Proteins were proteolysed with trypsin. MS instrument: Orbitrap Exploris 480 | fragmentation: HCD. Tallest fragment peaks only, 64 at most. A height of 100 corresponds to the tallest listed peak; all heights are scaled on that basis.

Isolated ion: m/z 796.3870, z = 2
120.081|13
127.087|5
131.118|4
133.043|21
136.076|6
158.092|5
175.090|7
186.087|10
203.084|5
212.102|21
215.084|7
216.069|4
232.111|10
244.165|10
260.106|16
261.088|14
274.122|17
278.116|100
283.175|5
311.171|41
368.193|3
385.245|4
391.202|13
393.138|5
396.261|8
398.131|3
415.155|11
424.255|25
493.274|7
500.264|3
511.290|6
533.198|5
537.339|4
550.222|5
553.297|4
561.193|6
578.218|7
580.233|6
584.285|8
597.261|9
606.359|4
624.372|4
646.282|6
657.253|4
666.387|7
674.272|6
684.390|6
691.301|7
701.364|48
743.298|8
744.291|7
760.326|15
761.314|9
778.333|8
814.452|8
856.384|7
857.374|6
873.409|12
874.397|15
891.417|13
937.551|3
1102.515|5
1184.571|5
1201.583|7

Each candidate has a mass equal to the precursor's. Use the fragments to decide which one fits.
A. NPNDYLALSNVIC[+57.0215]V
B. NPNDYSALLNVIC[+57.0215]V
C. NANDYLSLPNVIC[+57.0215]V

NANDYLSLPNVIC[+57.0215]V, option C. Series b and y, matched ions: 5 for A, 5 for B and 12 for C.

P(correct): 0.99
Fragment annotation: y2+ 278.116, y6+ 701.364, internal PNV 311.171, internal LPNV 424.255, Imm-C(cam) 133.043, internal PN 212.102, internal IC[+57.0215] 274.122, y2-H2O+ 260.106, b7-H2O+ 760.326, b8-NH3+ 874.397, y3+ 391.202, b8+ 891.417, b8-H2O+ 873.409, b4+ 415.155, b2+ 186.087, b7-NH3+ 761.314, y7+ 814.452, b7+ 778.333, internal PNVIC[+57.0215] 584.285, b6+ 691.301, b5+ 578.218, b11+ 1201.583, b5-NH3+ 561.193, Imm-Y 136.076, b6-NH3+ 674.272, a2+ 158.092, internal NDY 393.138, b10+ 1102.515, a5+ 550.222, b4-NH3+ 398.131